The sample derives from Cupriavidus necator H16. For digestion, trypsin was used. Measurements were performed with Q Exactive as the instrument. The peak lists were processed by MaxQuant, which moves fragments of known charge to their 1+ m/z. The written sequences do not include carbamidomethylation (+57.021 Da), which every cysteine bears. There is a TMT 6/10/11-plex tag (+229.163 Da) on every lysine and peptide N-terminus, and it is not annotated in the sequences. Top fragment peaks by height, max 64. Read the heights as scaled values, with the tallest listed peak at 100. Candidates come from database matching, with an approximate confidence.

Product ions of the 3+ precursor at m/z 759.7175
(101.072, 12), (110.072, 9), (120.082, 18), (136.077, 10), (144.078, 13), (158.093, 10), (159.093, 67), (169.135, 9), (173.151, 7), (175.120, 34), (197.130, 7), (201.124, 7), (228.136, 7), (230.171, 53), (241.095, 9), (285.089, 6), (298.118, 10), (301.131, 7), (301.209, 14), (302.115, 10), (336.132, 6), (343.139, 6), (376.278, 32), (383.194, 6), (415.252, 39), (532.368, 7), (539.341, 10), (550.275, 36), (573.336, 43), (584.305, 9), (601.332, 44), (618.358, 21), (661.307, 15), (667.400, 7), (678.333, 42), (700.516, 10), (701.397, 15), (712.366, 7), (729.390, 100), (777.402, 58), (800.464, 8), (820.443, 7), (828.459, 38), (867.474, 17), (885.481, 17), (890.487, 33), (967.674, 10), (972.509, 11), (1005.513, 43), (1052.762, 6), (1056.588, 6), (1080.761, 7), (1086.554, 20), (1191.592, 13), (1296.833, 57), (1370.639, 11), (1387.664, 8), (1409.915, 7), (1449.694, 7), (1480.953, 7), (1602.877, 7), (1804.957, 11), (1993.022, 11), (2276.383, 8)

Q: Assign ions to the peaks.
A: y1 175.120, y5 550.275, y6 678.333, y7 777.402, y8 890.487, y9 1005.513, y10 1191.592, y13 1449.694, b1 301.209, b2 415.252, b3 601.332, b4 729.390, b5 828.459, b6 885.481, b7 972.509, b8 1086.554, b10 1387.664, y1-NH3 158.093, y6-NH3 661.307, b3-NH3 584.305, b4-NH3 712.366, b6-H2O 867.474, b10-NH3 1370.639, a3 573.336, a4 701.397, a5 800.464, internal QV 228.136, internal NW 301.131, internal WD 302.115, imm Q 101.072, imm F 120.082, imm W 159.093, intact tag 230.171

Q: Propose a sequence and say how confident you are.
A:
* ANWQVGSNWDIVQGNGFR (prob. 99%)

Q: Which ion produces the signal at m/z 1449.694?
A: m/z 1449.694: y13, the last 13 residues (GSNWDIVQGNGFR), charge 1+.

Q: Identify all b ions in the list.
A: b1, b2, b3, b4, b5, b6, b7, b8 and b10.

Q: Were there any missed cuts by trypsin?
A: Zero.

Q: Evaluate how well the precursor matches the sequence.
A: By calculation the m/z is 759.7169, which means an error of +0.8 ppm.